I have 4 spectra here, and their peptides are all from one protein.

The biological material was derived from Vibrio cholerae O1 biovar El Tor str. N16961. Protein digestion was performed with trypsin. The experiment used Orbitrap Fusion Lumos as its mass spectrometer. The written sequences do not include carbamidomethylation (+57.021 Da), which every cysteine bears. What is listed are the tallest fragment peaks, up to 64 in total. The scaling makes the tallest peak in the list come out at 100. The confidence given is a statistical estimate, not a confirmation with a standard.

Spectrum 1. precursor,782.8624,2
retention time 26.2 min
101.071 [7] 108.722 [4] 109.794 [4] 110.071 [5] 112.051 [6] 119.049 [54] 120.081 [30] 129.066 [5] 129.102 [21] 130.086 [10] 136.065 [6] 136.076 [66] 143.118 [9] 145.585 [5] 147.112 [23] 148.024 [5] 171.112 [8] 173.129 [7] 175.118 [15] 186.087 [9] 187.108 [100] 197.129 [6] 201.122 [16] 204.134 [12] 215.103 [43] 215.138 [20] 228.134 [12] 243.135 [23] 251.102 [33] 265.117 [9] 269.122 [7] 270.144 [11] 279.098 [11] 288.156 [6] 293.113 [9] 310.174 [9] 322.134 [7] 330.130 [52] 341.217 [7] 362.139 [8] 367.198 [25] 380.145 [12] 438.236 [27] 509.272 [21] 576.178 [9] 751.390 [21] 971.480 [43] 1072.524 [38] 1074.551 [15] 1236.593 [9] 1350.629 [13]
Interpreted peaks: 187.108 a2, 136.076 immonium Y, 330.130 b3, 215.103 b2, 971.480 y9, 1072.524 y10, 251.102 internal-DY-CO, 438.236 y4, 367.198 y3, 243.135 internal-EL, 147.112 y1, 129.102 y1-H2O, 509.272 y5, 751.390 y7, 215.138 internal-EL-CO, 1350.629 y12, 380.145 internal-DYT, 279.098 internal-DY, 130.086 y1-NH3, 293.113 internal-YE, 265.117 internal-YT, 310.174 y2, 101.071 internal-AG-CO, 129.066 internal-AG
Peptide: DVDYTGYELAAGYK (confidence 99%)

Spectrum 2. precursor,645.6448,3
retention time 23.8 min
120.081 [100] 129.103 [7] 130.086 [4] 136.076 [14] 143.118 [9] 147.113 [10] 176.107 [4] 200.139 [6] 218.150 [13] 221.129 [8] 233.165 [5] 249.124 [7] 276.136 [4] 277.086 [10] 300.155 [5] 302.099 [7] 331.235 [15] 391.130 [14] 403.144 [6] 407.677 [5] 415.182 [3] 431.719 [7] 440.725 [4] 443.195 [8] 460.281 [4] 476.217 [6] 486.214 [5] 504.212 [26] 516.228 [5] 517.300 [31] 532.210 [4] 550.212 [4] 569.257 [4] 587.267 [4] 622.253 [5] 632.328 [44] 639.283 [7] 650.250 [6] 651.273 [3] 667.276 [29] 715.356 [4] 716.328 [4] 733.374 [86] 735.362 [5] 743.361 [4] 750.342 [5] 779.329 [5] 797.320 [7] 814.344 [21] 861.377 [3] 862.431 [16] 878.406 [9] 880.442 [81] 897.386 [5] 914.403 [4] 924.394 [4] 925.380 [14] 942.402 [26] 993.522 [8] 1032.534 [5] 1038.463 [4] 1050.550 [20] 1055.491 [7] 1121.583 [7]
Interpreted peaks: 120.081 immonium F, 733.374 y7, 880.442 y8, 632.328 y6, 517.300 y5, 667.276 b5, 942.402 b8, 504.212 b4, 814.344 b6, 1050.550 y10, 862.431 y8-H2O, 331.235 y3, 136.076 immonium Y, 925.380 b8-NH3, 391.130 b3, 218.150 y2, 147.113 y1, 277.086 b2, 878.406 b8-CH4SO, 221.129 internal-FT-CO, 993.522 y9, 431.719 y8-H2O++, 797.320 b6-NH3, 1121.583 y11, 1055.491 b9, 249.124 internal-FT, 129.103 y1-H2O, 302.099 internal-DGE, 639.283 a5, 476.217 a4, 200.139 y2-H2O, 403.144 internal-TDGE, 650.250 b5-NH3, 1032.534 y10-H2O, 300.155 internal-GEL, 750.342 b6-CH4SO, 130.086 y1-NH3, 440.725 y8++, 924.394 b8-H2O, 715.356 y7-H2O, 276.136 internal-FAG, 914.403 a8, 1038.463 b9-NH3, 460.281 y4, 415.182 internal-DGEL
Peptide: M[Oxidation]ENLYFAGLFTDGELAK (confidence 99%)

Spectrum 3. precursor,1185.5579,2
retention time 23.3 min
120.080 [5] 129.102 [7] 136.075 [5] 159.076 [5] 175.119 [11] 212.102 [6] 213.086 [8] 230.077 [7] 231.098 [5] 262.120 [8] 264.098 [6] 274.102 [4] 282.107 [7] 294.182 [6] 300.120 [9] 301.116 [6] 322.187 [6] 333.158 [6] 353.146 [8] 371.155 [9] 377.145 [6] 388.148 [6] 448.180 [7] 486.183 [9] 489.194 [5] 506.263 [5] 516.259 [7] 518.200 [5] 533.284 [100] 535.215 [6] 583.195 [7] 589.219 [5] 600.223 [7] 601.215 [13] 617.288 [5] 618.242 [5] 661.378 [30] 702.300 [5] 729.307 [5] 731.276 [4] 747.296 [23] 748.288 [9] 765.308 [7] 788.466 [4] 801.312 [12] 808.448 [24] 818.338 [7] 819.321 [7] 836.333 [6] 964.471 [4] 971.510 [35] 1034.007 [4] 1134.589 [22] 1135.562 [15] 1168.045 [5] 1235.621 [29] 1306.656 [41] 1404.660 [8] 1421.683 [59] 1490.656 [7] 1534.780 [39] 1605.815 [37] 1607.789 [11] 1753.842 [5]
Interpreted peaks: 533.284 y4, 1421.683 y11, 1306.656 y10, 1534.780 y12, 1605.815 y13, 971.510 y7, 661.378 y5, 1235.621 y9, 808.448 y6, 747.296 b7-H2O, 601.215 b6-NH3, 175.119 y1, 371.155 b4-H2O, 300.120 b3-H2O, 486.183 b5-H2O, 748.288 b7-NH3, 213.086 b2-H2O, 1404.660 y11-NH3, 262.120 internal-NF, 448.180 internal-ADNF, 818.338 b8-H2O, 765.308 b7, 516.259 y4-NH3, 819.321 b8-NH3, 600.223 b6-H2O, 230.077 internal-DN, 322.187 y2, 333.158 internal-NFA, 301.116 internal-ADN, 836.333 b8, 377.145 internal-DNF, 388.148 internal-SADN, 212.102 internal-PN, 618.242 b6, 231.098 b2, 120.080 immonium F, 136.075 immonium Y, 159.076 internal-SA, 274.102 internal-SAD
Peptide: ETSADNFAIDATYYFKPNFR (confidence 99%)

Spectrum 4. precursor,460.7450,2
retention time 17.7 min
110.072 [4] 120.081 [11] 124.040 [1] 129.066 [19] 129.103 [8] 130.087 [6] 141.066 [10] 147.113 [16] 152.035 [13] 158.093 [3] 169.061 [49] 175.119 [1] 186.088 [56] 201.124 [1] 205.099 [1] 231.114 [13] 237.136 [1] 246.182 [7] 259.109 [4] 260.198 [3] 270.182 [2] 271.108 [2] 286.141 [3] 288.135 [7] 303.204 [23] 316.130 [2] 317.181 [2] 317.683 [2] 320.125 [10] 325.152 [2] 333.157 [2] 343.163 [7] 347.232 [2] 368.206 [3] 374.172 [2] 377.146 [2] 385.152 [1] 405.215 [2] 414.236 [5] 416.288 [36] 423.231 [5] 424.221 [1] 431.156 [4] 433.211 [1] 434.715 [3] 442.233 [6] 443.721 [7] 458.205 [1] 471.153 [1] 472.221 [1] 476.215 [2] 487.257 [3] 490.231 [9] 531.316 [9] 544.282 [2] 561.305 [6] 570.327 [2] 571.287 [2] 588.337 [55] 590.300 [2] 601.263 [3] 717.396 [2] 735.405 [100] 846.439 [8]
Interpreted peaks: 735.405 y7, 186.088 b2, 588.337 y6, 169.061 b2-NH3, 416.288 y4, 303.204 y3, 147.113 y1, 120.081 immonium F, 320.125 internal-FGD, 531.316 y5, 846.439 y8-NH3, 129.103 y1-H2O, 246.182 y2, 343.163 internal-GDLG, 130.087 y1-NH3, 423.231 y8-H2O++, 158.093 a2, 286.141 internal-GDL, 368.206 y7++, 601.263 b6-NH3, 717.396 y7-H2O, 333.157 b3, 316.130 b3-NH3, 270.182 internal-LGV, 570.327 y6-H2O, 433.211 internal-FGDL, 205.099 internal-FG
Peptide: GQFGDLGVK (confidence 99%)

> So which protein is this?
Outer membrane protein U (ompU, P0C6Q6).

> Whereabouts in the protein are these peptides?
GQFGDLGVK (164-172), MENLYFAGLFTDGELAK (242-258), DVDYTGYELAAGYK (259-272), ETSADNFAIDATYYFKPNFR (290-309).

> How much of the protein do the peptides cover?
60 of 341 amino acid residues (18%).